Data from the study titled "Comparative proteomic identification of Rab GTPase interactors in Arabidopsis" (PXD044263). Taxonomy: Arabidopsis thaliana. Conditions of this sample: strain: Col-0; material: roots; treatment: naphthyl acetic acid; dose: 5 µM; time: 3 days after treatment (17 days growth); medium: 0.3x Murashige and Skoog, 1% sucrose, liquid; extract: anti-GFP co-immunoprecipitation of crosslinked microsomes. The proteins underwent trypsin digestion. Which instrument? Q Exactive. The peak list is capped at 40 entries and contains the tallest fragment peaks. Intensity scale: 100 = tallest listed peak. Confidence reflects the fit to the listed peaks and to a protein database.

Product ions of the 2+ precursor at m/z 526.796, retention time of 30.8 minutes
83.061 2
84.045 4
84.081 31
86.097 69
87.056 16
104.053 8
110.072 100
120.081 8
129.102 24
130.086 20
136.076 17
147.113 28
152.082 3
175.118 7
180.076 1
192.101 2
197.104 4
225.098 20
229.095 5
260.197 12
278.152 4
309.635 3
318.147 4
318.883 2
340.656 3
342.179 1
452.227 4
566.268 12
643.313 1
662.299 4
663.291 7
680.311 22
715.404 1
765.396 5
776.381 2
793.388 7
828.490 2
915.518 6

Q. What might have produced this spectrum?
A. {"HSLNNNLLK": 0.99}

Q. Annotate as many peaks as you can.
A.
Imm-H: 110.072
Imm-L/I: 86.097
Imm-K-NH3: 84.081
y1+: 147.113
y1-H2O+: 129.102
b6+: 680.311
y1-NH3+: 130.086
b2+: 225.098
Imm-N: 87.056
b5+: 566.268
y2+: 260.197
b7+: 793.388
b6-NH3+: 663.291
y8+: 915.518
int NN: 229.095
a7+: 765.396
a2+: 197.104
b6-H2O+: 662.299
b4+: 452.227
b6++: 340.656
b7-NH3+: 776.381
y7+: 828.490
y6+: 715.404
int LNN: 342.179

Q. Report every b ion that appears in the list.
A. b2, b4, b5, b6 and b7.